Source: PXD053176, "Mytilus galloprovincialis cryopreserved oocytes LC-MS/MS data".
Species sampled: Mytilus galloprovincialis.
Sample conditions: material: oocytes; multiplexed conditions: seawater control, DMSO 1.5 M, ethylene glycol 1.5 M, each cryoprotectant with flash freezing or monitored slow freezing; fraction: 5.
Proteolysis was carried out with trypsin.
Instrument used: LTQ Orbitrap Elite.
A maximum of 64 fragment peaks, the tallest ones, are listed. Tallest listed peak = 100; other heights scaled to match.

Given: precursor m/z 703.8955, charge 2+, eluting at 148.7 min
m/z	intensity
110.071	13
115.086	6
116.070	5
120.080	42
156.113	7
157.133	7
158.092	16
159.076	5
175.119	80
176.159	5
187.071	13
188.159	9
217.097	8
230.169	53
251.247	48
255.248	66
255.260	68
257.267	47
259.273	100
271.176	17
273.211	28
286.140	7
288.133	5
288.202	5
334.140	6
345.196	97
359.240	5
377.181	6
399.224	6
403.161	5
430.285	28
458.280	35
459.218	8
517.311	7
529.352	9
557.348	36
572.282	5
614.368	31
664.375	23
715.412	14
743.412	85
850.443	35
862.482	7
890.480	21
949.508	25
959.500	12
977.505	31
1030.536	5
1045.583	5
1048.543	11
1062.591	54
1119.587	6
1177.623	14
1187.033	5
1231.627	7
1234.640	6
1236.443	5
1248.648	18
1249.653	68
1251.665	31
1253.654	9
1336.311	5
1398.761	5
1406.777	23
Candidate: (+229.16)-DIVGEFSAALR
Conf.: 99%
Modifications: a TMT 6/10/11-plex tag on the N-terminus | Error: -0.3 ppm | Bonds covered: 10 of 10 | Precursor neutral mass: 1405.776 Da | Residues whose order the peaks leave open: none
Peak annotations:
120.080 → F immonium
158.092 → y1-NH3+
159.076 → SA internal
175.119 → y1+
187.071 → GE internal
230.169 → cleaved tag
271.176 → y2-NH3+
286.140 → VGE internal
288.202 → y2+
334.140 → GEF internal
345.196 → b1+
359.240 → y3+
377.181 → FSAA internal
399.224 → IVGE internal
458.280 → b2+
517.311 → y5+
529.352 → a3+
557.348 → b3+
614.368 → b4+
664.375 → y6+
743.412 → b5+
850.443 → y8+
862.482 → a6+
890.480 → b6+
949.508 → y9+
959.500 → b7-H2O+
977.505 → b7+
1030.536 → b8-H2O+
1048.543 → b8+
1062.591 → y10+
1119.587 → b9+
1406.777 → precursor+